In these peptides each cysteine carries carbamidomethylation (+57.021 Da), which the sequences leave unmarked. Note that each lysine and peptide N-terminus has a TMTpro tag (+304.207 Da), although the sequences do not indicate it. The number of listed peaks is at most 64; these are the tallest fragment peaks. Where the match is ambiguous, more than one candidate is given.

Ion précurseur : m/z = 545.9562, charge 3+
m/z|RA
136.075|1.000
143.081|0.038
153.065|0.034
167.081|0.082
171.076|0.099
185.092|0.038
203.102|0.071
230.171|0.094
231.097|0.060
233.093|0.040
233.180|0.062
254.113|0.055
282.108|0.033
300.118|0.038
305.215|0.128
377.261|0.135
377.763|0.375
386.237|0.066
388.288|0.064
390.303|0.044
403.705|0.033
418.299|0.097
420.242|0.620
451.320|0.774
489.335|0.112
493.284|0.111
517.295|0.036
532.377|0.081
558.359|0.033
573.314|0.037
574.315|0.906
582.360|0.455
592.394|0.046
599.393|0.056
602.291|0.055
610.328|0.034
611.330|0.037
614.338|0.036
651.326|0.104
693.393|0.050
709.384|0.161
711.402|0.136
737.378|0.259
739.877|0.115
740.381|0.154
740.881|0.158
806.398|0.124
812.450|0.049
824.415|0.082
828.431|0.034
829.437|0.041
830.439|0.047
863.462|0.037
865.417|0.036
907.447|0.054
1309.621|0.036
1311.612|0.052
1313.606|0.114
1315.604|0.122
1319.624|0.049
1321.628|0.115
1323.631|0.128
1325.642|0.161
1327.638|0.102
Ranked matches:
- DPGYSTEMK (confidence 0.99)
Formula: C59[13C]14H116N12[15N]4O23S | Theoretical neutral mass: 1634.8471 Da | Mass error: -0.2 ppm | Bond coverage: 8 of 8 | Source protein: Mitochondrial enolase superfamily member 1 (ENOSF1, Q7L5Y1) | Location: 411-419 | Organism: Homo sapiens | Measured neutral mass: 1634.847 Da
Identified fragments: 136.075 -> Imm-Y, 203.102 -> int TE-28, 231.097 -> int TE, 305.215 -> tag ion, 420.242 -> b1, 451.320 -> y1, 517.295 -> b2, 574.315 -> b3, 582.360 -> y2, 693.393 -> y3-18, 709.384 -> a4, 711.402 -> y3, 737.378 -> b4, 806.398 -> b5-18, 812.450 -> y4, 824.415 -> b5, 907.447 -> b6-18

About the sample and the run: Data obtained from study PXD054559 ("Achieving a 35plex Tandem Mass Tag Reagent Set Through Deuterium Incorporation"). Derived from Homo sapiens. Conditions of this sample: material: cells. The protease here was trypsin. Method used for fragmentation: HCD.